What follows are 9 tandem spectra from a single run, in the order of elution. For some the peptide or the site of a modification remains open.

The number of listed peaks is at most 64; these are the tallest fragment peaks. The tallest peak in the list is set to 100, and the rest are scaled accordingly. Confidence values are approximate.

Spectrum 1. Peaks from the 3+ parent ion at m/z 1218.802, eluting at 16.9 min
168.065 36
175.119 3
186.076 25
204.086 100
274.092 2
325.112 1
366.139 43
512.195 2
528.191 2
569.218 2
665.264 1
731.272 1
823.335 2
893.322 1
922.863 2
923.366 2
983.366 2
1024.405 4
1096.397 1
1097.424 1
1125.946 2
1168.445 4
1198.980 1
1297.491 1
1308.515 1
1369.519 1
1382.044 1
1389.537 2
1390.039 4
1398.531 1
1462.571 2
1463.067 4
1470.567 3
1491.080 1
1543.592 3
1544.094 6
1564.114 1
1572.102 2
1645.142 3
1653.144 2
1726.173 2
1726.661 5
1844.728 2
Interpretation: FAN[+1809.6661]NTEGQC[+57.0215]GTC[+57.0215]TNDR, highly likely, 90%
Mods: an N-glycan of composition HexNAc5Hex4Fuc1 on N3, carbamidomethylation on C9 and carbamidomethylation on C12
Elemental formula: C140H224N30O79S2
Residues the ladder does not order: F1-N4, G7-Q8, G10-T11, C12-D15
Marked peaks: y1 +R = 175.119 | y5 = 665.264 | y7 +GT = 823.335 | y8 +C[+57.0215] = 983.366 | y10 +GQ = 1168.445 | y11 +E = 1297.491 | y12 +T = 1398.531 | HexNAc-2H2O oxonium = 168.065 | HexNAc-H2O oxonium = 186.076 | HexNAc oxonium = 204.086 | HexHexNAc oxonium = 366.139 | HexHexNAcFuc oxonium = 512.195 | Hex2HexNAc oxonium = 528.191 | Y0^2+ = 922.863 | Y1^2+ = 1024.405 | Y1+Fuc^2+ = 1097.424 | Y2^2+ = 1125.946 | Y2+Fuc^2+ = 1198.980 | Y0 = 1844.728 | Y0^2+ isotope = 923.366

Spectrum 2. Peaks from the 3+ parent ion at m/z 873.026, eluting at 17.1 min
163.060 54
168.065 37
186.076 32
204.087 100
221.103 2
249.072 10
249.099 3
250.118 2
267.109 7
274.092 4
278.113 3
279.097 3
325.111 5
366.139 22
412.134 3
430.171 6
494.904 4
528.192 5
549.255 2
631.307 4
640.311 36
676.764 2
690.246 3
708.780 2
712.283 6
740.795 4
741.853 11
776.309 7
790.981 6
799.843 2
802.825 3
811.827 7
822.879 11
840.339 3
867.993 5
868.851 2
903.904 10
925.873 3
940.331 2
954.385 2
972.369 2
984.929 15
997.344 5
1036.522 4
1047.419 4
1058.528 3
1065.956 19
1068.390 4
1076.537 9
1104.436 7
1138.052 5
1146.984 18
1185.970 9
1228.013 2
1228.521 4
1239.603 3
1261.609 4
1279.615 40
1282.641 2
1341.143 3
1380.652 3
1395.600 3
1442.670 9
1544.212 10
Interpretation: EHYLSSVN[+1540.5285]K, highly likely, 90%
Mods: an N-glycan of composition HexNAc2Hex7 on N8
Elemental formula: C105H169N15O61
Residues the ladder does not order: E1-H2, L4-K9
Marked peaks: b2 +EH = 267.109 | b3 +Y = 430.171 | b2-H2O = 249.099 | HexNAc-2H2O oxonium = 168.065 | HexNAc-H2O oxonium = 186.076 | HexNAc oxonium = 204.087 | HexHexNAc oxonium = 366.139 | Y2^3+ = 494.904 | Hex2HexNAc oxonium = 528.192 | Y1^2+ = 640.311 | Y2^2+ = 741.853 | Y3^2+ = 822.879 | Y4^2+ = 903.904 | Y5^2+ = 984.929 | Y0 = 1076.537 | Y1 = 1279.615

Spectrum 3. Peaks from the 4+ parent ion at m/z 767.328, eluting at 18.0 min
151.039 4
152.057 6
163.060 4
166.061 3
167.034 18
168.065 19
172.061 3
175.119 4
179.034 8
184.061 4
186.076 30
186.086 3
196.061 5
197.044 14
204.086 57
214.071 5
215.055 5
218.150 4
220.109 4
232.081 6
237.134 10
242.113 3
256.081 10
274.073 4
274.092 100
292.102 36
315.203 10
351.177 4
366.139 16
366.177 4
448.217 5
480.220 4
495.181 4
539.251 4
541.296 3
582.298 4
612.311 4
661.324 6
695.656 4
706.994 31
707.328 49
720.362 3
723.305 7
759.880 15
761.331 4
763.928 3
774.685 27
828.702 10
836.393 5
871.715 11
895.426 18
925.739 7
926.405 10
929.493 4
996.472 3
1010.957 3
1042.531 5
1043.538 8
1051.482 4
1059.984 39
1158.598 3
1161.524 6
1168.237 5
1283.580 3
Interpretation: VHENENIGTTEPGEHQEAK, carrying O-linked sugar of composition HexNAc1Hex1NeuAc2 (+947.323 Da) at an undetermined site, highly likely, 90%
Marked peaks: y2 +AK = 218.150 | y5 +HQE = 612.311 | y8 +PGE = 895.426 | y8^2+ = 448.217 | y12 = 1283.580 | b2 +VH = 237.134 | b3 +E = 366.177 | b4 +N = 480.220 | b6 +EN = 723.305 | b7 +I = 836.393 | b10-H2O^2+ = 539.251 | HexNAc-2H2O oxonium = 168.065 | HexNAc-H2O oxonium = 186.076 | HexNAc oxonium = 204.086 | NeuAc-H2O oxonium = 274.092 | NeuAc oxonium = 292.102 | HexHexNAc oxonium = 366.139 | Y0^3+ = 706.994 | Y1^3+ = 774.685 | Y0^2+ = 1059.984 | Y1^2+ = 1161.524 | Y0^3+ isotope = 707.328

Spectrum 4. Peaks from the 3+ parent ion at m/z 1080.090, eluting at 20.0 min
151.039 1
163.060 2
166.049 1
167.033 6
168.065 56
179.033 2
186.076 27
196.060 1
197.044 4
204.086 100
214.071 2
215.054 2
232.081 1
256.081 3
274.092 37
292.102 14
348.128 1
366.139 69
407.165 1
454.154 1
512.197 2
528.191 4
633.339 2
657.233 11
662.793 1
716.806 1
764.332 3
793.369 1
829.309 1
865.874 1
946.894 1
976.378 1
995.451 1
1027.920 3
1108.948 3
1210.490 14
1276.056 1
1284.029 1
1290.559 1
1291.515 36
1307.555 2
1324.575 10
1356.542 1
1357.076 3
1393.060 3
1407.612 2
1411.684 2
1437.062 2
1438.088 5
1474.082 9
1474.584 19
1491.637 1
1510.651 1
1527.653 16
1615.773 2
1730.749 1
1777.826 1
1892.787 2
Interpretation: NGSAAMC[+57.0215]HFTTK with an N-glycan of about 1914 Da, composition not settled, highly likely, 90%
Marked peaks: y5 = 633.339 | y6 +C[+57.0215] = 793.369 | y8 +AM = 995.451 | b8 = 829.309 | b9 +F = 976.378 | HexNAc-2H2O oxonium = 168.065 | HexNAc-H2O oxonium = 186.076 | HexNAc oxonium = 204.086 | NeuAc-H2O oxonium = 274.092 | NeuAc oxonium = 292.102 | HexHexNAc oxonium = 366.139 | Hex2HexNAc oxonium = 528.191 | HexHexNAcNeuAc oxonium = 657.233 | Y0^2+ = 662.793 | Y1^2+ = 764.332 | Y2^2+ = 865.874 | Y3^2+ = 946.894 | Y4^2+ = 1027.920 | Y5^2+ = 1108.948 | Y0 = 1324.575 | Y1 = 1527.653 | Y2 = 1730.749 | Y3 = 1892.787

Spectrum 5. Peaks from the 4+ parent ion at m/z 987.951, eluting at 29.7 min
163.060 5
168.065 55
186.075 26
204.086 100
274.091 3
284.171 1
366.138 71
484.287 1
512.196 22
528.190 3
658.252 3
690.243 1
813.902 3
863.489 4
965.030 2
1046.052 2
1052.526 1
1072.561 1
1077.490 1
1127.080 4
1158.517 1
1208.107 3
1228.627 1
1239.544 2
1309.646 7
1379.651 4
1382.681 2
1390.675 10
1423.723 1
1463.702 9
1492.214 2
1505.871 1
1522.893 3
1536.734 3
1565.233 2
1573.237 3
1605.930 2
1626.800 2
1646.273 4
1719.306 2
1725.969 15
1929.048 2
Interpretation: unknown

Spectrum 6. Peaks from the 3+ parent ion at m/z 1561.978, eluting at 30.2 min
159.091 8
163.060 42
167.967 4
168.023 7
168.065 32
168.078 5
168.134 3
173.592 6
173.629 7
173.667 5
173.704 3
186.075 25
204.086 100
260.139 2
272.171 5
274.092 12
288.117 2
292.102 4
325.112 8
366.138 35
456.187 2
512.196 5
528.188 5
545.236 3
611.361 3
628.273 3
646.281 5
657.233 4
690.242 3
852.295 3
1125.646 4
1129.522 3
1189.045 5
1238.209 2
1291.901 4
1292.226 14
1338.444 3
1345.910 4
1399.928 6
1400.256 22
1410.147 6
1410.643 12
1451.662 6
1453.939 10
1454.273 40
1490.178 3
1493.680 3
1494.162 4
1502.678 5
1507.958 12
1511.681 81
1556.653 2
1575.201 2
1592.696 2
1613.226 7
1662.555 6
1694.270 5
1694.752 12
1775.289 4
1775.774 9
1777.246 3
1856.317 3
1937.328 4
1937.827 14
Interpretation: GETWATPNC[+57.0215]SEATC[+57.0215]EGNNVISLRPR, glycosylated (about 1865 Da of glycan, composition uncertain), highly likely, 90%
Marked peaks: y2 +PR = 272.171 | y10 = 1125.646 | b3 +GET = 288.117 | b5 +WA = 545.236 | b6 +T = 646.281 | y5-NH3 = 611.361 | y20-NH3^2+ = 1129.522 | b4-H2O = 456.187 | b6-H2O = 628.273 | HexNAc-2H2O oxonium = 168.065 | HexNAc-H2O oxonium = 186.075 | HexNAc oxonium = 204.086 | HexHexNAc oxonium = 366.138 | Hex2HexNAc oxonium = 528.188 | Y0^2+ = 1410.147 | Y1^2+ = 1511.681 | Y2^2+ = 1613.226 | Y4^2+ = 1775.289 | Imm-W = 159.091 | Y0^2+ isotope = 1410.643

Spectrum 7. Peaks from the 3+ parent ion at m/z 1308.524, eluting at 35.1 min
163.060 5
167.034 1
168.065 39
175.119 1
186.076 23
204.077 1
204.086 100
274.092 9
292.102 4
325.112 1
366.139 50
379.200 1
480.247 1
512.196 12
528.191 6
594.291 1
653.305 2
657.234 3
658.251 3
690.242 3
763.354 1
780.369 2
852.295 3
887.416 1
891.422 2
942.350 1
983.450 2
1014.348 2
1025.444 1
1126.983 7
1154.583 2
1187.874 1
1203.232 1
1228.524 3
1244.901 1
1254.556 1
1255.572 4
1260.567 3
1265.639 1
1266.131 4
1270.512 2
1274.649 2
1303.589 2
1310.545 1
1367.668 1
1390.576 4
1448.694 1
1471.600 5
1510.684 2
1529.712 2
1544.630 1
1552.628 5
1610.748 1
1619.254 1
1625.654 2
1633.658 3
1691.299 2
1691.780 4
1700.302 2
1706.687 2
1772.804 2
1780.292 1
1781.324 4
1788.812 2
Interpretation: DYGSQEDFTQVWNTTMK carrying about 1874 Da of N-glycan of unsettled composition, highly likely, 90%
Marked peaks: y3 +TMK = 379.200 | y4 +T = 480.247 | y5 +N = 594.291 | y6 +W = 780.369 | b8 = 942.350 | b11 +TQV = 1270.512 | b13-H2O = 1552.628 | HexNAc-2H2O oxonium = 168.065 | HexNAc-H2O oxonium = 186.076 | HexNAc oxonium = 204.086 | HexHexNAc oxonium = 366.139 | HexHexNAcFuc oxonium = 512.196 | Hex2HexNAc oxonium = 528.191 | Y0^2+ = 1025.444 | Y1^2+ = 1126.983 | Y2^2+ = 1228.524 | Y4^2+ = 1390.576 | Y5^2+ = 1471.600

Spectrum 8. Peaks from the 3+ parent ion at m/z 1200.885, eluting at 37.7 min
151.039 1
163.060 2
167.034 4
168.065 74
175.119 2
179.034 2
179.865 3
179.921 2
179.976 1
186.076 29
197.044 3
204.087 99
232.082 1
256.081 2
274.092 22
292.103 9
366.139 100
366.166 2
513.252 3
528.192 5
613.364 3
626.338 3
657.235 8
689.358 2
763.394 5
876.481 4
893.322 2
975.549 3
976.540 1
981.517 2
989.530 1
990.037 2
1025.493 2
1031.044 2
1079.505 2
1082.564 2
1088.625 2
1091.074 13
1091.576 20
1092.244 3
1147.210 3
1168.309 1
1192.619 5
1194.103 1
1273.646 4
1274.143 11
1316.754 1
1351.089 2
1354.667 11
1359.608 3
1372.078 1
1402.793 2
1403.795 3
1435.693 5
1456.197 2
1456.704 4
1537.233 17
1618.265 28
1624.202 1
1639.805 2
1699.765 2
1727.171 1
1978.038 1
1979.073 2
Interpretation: NSFNISNLLVLHLSHNR carrying about 1623 Da of N-glycan of unsettled composition, highly likely, 90%
Marked peaks: y1 +R = 175.119 | y4 +SHN = 513.252 | y5 +L = 626.338 | y6 +H = 763.394 | y7 +L = 876.481 | y8 +V = 975.549 | y9 +L = 1088.625 | y12 +SNL = 1402.793 | HexNAc-2H2O oxonium = 168.065 | HexNAc-H2O oxonium = 186.076 | HexNAc oxonium = 204.087 | HexHexNAc oxonium = 366.139 | Hex2HexNAc oxonium = 528.192 | Y0^2+ = 989.530 | Y1^2+ = 1091.074 | Y2^2+ = 1192.619 | Y3^2+ = 1273.646 | Y4^2+ = 1354.667 | Y5^2+ = 1435.693 | Y0^2+ isotope = 990.037 | Y1^2+ isotope = 1091.576 | y12 isotope = 1403.795

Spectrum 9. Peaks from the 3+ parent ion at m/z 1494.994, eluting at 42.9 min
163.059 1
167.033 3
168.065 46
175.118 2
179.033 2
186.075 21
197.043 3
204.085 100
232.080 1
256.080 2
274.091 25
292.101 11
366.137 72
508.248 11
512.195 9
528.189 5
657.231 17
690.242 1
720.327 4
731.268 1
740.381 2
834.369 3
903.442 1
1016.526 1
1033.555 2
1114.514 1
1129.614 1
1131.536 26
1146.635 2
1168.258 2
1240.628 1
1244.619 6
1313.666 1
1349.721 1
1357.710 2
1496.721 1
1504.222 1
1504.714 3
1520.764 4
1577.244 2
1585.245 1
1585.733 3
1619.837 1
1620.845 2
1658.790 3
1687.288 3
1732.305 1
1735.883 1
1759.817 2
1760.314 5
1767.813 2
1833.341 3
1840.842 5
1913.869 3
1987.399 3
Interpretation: LLNTTDVYLLPSLNPDGFER with an N-glycan of about 2206 Da, composition not settled, highly likely, 90%
Marked peaks: y1 +R = 175.118 | y4 +GFE = 508.248 | y6 +PD = 720.327 | y7 +N = 834.369 | y10 +PSL = 1131.536 | y11 +L = 1244.619 | y12 +L = 1357.710 | y13 +Y = 1520.764 | y14 +V = 1619.837 | b9 = 1033.555 | b10 +L = 1146.635 | y10-NH3 = 1114.514 | b7-NH3 = 740.381 | b8-NH3 = 903.442 | b9-NH3 = 1016.526 | b10-NH3 = 1129.614 | HexNAc-2H2O oxonium = 168.065 | HexNAc-H2O oxonium = 186.075 | HexNAc oxonium = 204.085 | NeuAc-H2O oxonium = 274.091 | NeuAc oxonium = 292.101 | HexHexNAc oxonium = 366.137 | HexHexNAcFuc oxonium = 512.195 | Hex2HexNAc oxonium = 528.189 | HexHexNAcNeuAc oxonium = 657.231 | Y1^2+ = 1240.628 | Y4^2+ = 1504.222 | Y5^2+ = 1585.245 | Y4^2+ isotope = 1504.714 | y14 isotope = 1620.845

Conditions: Proteins were subjected to digestion with trypsin. Ion dissociation was performed by HCD.